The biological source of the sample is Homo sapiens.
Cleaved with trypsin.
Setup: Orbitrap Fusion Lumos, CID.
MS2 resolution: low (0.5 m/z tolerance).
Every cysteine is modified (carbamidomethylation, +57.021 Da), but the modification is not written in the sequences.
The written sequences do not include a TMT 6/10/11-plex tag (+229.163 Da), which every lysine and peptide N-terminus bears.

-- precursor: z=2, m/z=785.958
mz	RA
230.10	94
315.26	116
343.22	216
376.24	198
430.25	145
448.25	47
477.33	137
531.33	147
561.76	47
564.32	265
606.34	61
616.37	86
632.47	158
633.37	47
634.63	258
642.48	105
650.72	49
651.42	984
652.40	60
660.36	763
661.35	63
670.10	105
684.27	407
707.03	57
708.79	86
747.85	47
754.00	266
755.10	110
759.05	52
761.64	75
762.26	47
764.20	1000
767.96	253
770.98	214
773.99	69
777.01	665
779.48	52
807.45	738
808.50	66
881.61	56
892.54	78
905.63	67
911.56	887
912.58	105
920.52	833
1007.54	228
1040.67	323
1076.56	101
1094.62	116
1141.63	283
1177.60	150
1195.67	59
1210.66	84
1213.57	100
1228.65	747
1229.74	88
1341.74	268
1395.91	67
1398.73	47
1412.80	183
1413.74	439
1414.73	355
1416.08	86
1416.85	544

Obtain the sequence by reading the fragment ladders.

At charge 2+, a precursor m/z of 785.958 gives a neutral mass of 1569.901 Da.

y series read C-terminus first; origin at water plus a proton (19.018):
y1 376.24: +357.22 = K(+229.16)
y2 477.33: +101.09 = T
y3 564.32: +86.99 = S
y4 651.42: +87.10 = S
y6 911.56: +260.14 = a gap that may be E + M, or F + L/I, or L/I + M(+15.99), or P + Y (this step gives no order)
y7 1040.67: +129.11 = E
y8 1141.63: +100.96 = T
y9 1228.65: +87.02 = S
What is left from the last y ion to MH+: 342.26 = L/I with the terminal +229.16

b series | from N-terminus | start H+ (1.007):
b1 343.22: +342.21 = L/I with the terminal +229.16
b2 430.25: +87.03 = S
b3 531.33: +101.08 = T
b4 660.36: +129.03 = E
b5 807.45: +147.09 = F
b6 920.52: +113.07 = L/I
b7 1007.54: +87.02 = S
b8 1094.62: +87.08 = S
b9 1195.67: +101.05 = T
Delta (MH+ - H2O - last b): 357.23 = K(+229.16)

So the match is LSTEFISSTK, and its mass works out to 1569.902 Da. These steps cannot tell L from I.

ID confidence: secure, 99%
Ions assigned: 315.26 is a(1), 343.22 is b(1), 376.24 is y(1), 430.25 is b(2), 477.33 is y(2), 531.33 is b(3), 564.32 is y(3), 632.47 is a(4), 642.48 is b(4)-H2O, 651.42 is y(4), 652.40 is y(4) isotope, 660.36 is b(4), 661.35 is b(4) isotope, 777.01 is parent-H2O++, 779.48 is a(5), 807.45 is b(5), 808.50 is b(5) isotope, 892.54 is a(6), 911.56 is y(6), 912.58 is y(6) isotope, 920.52 is b(6), 1007.54 is b(7), 1040.67 is y(7), 1076.56 is b(8)-H2O, 1094.62 is b(8), 1141.63 is y(8), 1177.60 is b(9)-H2O, 1195.67 is b(9), 1210.66 is y(9)-H2O, 1228.65 is y(9), 1229.74 is y(9) isotope